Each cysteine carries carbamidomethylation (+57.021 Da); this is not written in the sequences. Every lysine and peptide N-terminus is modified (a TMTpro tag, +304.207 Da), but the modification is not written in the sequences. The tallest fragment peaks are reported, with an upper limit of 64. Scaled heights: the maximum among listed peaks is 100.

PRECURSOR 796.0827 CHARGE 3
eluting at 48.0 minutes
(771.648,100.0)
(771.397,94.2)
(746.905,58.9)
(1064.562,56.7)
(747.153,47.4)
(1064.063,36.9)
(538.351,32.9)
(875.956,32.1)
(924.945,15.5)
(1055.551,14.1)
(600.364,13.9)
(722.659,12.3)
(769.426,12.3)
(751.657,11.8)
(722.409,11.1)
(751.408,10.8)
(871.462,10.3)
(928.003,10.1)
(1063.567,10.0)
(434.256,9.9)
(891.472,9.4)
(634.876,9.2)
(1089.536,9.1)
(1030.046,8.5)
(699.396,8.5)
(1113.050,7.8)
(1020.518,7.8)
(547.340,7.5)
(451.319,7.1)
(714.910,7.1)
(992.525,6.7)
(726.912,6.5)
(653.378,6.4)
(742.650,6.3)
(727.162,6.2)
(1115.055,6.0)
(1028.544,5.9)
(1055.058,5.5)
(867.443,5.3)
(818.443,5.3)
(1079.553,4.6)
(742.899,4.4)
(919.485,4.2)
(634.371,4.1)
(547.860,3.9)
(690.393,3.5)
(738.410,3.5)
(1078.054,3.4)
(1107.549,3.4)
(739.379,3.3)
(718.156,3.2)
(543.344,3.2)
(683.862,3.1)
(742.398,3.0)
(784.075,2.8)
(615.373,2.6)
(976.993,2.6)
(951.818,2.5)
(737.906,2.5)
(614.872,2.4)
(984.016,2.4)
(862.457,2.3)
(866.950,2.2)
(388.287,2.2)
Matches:
- EISQEES(+79.97)NKDSK (secure)
Mods: phosphorylation on S7
Formula: C79[13C]21H168N19[15N]6O38P
Mass error: +0.7 ppm
Explained intensity: 27%
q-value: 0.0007
From protein: Uncharacterized protein (PF3D7_1419600, Q8ILQ4)
Assignments:
434.26	b1
451.32	y1
538.35	y2
543.34	y4^2
547.34	b2
600.36	y5^2
634.37	b3
634.88	y6-H3PO4^2
653.38	y3
683.86	y6^2
699.40	y7-H3PO4^2
739.38	y7-H2O^2
818.44	b9-H3PO4^2
871.46	y10-H3PO4^2
875.96	b10-H3PO4^2
891.47	b5
924.95	b10^2
928.00	y11-H3PO4^2
976.99	y11^2
992.53	a6
1020.52	b6
1089.54	b7-H3PO4

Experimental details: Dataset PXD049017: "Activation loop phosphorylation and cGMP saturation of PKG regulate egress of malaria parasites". Sample: Plasmodium falciparum 3D7. Conditions of this sample: strain: 3D7; material: schizonts; treatment: compound 2 for 2 h then washout for 15 min; extract: phosphopeptides (SMOAC TiO2 and Fe-NTA), high pH reversed-phase fraction; tmt mix: PKG-GFP control, pkg T695A and pkg T695E lines (rapamycin treated), 3 biological x 2 technical replicates; fraction: 4. Enzyme: trypsin. Fragmentation by CID; spectra measured on Orbitrap Eclipse.